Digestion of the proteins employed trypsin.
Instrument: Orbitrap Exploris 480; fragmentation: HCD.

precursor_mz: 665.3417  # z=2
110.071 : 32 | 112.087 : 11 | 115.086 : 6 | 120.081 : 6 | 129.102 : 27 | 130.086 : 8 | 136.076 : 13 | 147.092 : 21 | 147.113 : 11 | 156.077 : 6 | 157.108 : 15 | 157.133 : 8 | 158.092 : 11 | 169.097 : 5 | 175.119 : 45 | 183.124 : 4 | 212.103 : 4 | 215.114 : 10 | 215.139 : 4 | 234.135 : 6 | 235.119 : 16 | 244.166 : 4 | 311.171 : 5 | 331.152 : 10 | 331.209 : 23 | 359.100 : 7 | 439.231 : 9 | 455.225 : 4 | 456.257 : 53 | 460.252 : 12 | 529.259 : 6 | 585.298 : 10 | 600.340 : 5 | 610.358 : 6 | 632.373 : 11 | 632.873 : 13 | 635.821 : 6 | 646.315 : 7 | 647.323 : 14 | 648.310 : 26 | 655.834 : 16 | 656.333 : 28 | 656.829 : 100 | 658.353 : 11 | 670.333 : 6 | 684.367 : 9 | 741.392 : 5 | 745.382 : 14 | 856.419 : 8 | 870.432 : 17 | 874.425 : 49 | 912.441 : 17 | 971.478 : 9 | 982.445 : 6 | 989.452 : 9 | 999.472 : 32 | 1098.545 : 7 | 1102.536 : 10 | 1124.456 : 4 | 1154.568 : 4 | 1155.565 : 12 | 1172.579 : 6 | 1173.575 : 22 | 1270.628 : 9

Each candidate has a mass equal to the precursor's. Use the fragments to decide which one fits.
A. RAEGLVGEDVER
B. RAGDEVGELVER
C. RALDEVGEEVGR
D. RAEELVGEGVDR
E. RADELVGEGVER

Chosen: C (RALDEVGEEVGR).

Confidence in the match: secure
Fragment ions:
| m/z | ion |
|---|---|
| 112.087 | immonium R-NH3 |
| 157.108 | y1-H2O |
| 158.092 | y1-NH3 |
| 175.119 | y1 |
| 215.114 | y2-NH3 |
| 331.209 | y3 |
| 439.231 | b4-NH3 |
| 456.257 | b4 |
| 460.252 | y4 |
| 585.298 | b5 |
| 646.315 | y6 |
| 656.333 | prec-H2O++ |
| 656.829 | prec-NH3++ |
| 684.367 | b6 |
| 741.392 | b7 |
| 745.382 | y7 |
| 856.419 | y8-H2O |
| 870.432 | b8 |
| 874.425 | y8 |
| 971.478 | a9 |
| 982.445 | b9-NH3 |
| 989.452 | y9 |
| 999.472 | b9 |
| 1098.545 | b10 |
| 1102.536 | y10 |
| 1155.565 | b11 |
| 1173.575 | y11 |